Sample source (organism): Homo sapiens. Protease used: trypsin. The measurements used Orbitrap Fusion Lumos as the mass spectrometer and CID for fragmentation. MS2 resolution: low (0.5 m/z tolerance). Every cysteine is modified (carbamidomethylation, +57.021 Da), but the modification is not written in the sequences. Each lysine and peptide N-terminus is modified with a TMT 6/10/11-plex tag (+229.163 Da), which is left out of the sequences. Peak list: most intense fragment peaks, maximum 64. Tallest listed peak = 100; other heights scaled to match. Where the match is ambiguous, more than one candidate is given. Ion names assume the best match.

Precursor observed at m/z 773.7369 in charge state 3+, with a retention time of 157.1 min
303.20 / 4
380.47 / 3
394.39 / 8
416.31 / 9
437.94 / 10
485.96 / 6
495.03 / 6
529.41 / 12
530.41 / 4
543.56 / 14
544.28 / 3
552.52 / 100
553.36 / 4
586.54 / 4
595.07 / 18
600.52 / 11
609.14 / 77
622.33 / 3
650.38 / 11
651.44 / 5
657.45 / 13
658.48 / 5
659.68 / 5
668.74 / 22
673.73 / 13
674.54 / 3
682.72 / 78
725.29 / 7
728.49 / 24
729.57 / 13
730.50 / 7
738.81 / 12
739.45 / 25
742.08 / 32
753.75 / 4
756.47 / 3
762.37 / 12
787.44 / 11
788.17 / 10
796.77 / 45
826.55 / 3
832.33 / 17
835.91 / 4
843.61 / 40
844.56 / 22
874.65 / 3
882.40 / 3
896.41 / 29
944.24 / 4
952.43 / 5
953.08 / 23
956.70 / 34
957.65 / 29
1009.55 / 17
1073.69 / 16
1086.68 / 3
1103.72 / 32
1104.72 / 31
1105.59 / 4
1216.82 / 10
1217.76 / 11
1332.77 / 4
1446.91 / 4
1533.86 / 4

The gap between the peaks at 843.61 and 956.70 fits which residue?
Between the peaks lies a gap of 113.09, matching leucine or isoleucine (L/I), for which the residue mass is 113.08.

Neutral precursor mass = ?
That works out to 2318.189 Da: (m/z − 1.00728) × 3.

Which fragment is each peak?
* 303.20 = y2
* 394.39 = b5^2+
* 416.31 = b2 or y3
* 437.94 = b6^2+
* 495.03 = b7^2+
* 529.41 = y4
* 530.41 = y4 13C
* 543.56 = y9-H2O^2+ or b8-H2O^2+
* 552.52 = y9^2+ or b8^2+
* 609.14 = y10^2+ or b9^2+
* 650.38 = b4
* 651.44 = b4 13C
* 657.45 = y5
* 658.48 = y5 13C
* 682.72 = b10^2+
* 728.49 = y6
* 729.57 = y6 13C
* 738.81 = b11^2+
* 787.44 = b5 or b12-H2O^2+
* 796.77 = b12^2+
* 832.33 = b13^2+
* 843.61 = y7
* 844.56 = y7 13C
* 874.65 = b6
* 896.41 = b14^2+
* 956.70 = y8
* 1103.72 = y9
* 1216.82 = y10

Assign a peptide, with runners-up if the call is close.
EGSFHSNDLFLDAQLLQR [high]